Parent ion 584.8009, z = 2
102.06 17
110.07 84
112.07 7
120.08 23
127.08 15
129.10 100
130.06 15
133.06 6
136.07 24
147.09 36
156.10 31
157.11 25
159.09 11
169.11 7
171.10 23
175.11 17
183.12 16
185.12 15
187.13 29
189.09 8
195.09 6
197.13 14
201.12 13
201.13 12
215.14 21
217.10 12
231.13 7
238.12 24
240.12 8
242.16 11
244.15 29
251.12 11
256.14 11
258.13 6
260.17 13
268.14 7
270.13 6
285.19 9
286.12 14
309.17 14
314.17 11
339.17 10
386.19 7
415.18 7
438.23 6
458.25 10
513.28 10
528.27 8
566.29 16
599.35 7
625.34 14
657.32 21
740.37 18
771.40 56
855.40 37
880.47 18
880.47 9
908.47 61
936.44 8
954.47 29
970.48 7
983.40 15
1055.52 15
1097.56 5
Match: ITVDDALEHR - 0.99
Modified residues: none
Elemental formula: C49H81N15O18
Theoretical neutral mass: 1167.5884 Da
Precursor mass error: -1.0 ppm
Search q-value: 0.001
Measured neutral mass: 1167.587 Da
Stretches of unproven order: A6-R10
Peak assignments:
- 110.07: immonium H
- 855.40: y7
- 954.47: y8
- 215.14: b2
- 740.37: y6
- 102.06: immonium E
- 1055.52: y9
- 197.13: b2-H2O
- 625.34: y5
- 314.17: ALE internal
- 936.44: y8-H2O
- 528.27: y9++
- 415.18: DDAL internal

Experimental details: Protease: trypsin.